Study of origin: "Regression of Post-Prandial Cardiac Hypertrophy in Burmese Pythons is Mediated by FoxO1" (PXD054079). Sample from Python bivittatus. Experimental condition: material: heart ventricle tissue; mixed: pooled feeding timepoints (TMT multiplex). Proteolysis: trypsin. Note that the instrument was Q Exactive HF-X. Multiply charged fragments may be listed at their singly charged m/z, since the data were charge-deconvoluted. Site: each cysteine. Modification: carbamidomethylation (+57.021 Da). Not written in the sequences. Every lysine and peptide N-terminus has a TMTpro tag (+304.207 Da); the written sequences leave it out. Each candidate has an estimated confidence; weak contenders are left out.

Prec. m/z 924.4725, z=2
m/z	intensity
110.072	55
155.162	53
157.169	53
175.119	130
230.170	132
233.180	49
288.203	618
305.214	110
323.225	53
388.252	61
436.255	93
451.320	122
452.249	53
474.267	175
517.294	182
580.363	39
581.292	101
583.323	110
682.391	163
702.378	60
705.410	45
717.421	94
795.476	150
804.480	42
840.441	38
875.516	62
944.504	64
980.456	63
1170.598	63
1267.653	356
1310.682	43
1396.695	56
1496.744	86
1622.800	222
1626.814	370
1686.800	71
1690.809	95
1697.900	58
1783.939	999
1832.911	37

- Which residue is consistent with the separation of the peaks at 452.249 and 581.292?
  Taking the difference yields 129.043, in agreement with glutamate (E), residue mass 129.043.

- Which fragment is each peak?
  y1 at 175.119, y2 at 288.203, whole tag at 305.214, b1 at 452.249, y4 at 474.267, b2-CH4SO at 517.294, b2 at 581.292, y6 at 702.378, b5-CH4SO at 840.441, y8 at 944.504, y10 at 1170.598, y11 at 1267.653, b9-CH4SO at 1310.682, y12 at 1396.695, b11-CH4SO at 1496.744

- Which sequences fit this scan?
  M[+15.9949]EPPEIELDADLR
Match confidence: 99%

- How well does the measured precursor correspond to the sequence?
  The calculated m/z equals 924.4726; accordingly, the error equals -0.1 ppm.